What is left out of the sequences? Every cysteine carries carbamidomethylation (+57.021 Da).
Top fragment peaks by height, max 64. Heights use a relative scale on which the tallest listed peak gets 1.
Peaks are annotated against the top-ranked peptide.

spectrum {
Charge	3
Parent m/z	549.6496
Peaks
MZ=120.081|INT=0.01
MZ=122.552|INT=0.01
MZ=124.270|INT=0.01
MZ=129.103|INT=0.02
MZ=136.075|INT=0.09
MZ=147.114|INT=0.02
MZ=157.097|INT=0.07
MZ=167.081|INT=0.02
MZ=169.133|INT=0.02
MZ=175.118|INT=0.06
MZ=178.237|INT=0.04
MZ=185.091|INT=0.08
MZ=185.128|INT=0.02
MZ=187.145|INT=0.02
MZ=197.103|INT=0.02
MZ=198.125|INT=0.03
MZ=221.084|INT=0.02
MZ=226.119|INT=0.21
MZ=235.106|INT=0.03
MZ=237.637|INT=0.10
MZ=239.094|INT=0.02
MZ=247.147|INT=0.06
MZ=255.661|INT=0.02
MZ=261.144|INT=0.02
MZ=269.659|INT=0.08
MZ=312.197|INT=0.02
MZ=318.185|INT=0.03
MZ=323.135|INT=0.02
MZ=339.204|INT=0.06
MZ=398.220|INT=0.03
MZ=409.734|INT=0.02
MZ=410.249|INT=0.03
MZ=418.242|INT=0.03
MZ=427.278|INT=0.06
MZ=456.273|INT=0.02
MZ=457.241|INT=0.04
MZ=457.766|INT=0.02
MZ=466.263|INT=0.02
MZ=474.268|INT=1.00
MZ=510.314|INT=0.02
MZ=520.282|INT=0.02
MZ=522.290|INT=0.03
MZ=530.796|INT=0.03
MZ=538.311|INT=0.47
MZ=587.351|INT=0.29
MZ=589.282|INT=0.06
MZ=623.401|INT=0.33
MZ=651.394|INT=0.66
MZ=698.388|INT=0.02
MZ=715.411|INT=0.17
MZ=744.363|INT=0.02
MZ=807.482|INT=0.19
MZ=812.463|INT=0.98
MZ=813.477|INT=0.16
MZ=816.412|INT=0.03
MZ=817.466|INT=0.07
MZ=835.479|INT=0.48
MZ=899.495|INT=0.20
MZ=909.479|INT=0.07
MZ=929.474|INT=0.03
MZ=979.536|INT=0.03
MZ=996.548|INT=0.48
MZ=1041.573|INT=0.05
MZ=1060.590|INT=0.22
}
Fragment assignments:
| m/z | ion |
|---|---|
| 175.12 | y1+ +R |
| 474.27 | y4+ +PTT |
| 237.64 | y4++ |
| 587.35 | y5+ +I |
| 715.41 | y6+ +Q |
| 812.46 | y7+ +P |
| 899.50 | y8+ +S |
| 996.55 | y9+ +P |
| 410.25 | b4+ |
| 538.31 | b5+ +Q |
| 269.66 | b5++ |
| 651.39 | b6+ +L |
| 835.48 | b8+ +PS |
| 418.24 | b8++ |
| 1060.59 | b10+ +PQ |
| 530.80 | b10++ |
| 457.24 | y4-NH3+ |
| 698.39 | y6-NH3+ |
| 398.22 | y7-NH3++ |
| 197.10 | b2-NH3+ |
| 261.14 | b5-NH3++ |
| 817.47 | b8-H2O+ |
| 409.73 | b8-NH3++ |
| 457.77 | b9-H2O++ |
| 522.29 | b10-NH3++ |
| 510.31 | a5+ |
| 623.40 | a6+ |
| 807.48 | a8+ |
| 157.10 | internal PS-CO |
| 167.08 | internal PS-H2O |
| 185.09 | internal PS |
| 198.13 | internal PQ-CO |
| 226.12 | internal PQ |
| 339.20 | internal QLP |
Proposed sequence: GRPVQLPSPQIPTTR, probability 0.99
Mods: none | Molecular formula: C72H123N23O21 | Theoretical neutral mass: 1645.9264 Da | Error: +0.4 ppm | Bond coverage: 9 of 14 | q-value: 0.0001 | Protein match: Protein argonaute-2-like (LOC113497680, A0A7E5VYF7) | Location: 199-213 | Species: Trichoplusia ni | Precursor neutral mass: 1645.927 Da | Order not fixed by the main ion series: G1-V4, P12-T14

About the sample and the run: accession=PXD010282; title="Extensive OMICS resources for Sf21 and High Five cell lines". The study covers Spodoptera frugiperda and Trichoplusia ni. Recorded for this sample: strain: High Five; material: cells; extract: tryptic peptides, high pH reversed-phase prefractionated; method: MaxQuant Andromeda peak list, HCD FTMS. The protease here was trypsin. Fragments with a clear isotope pattern were recalculated as singly charged ions.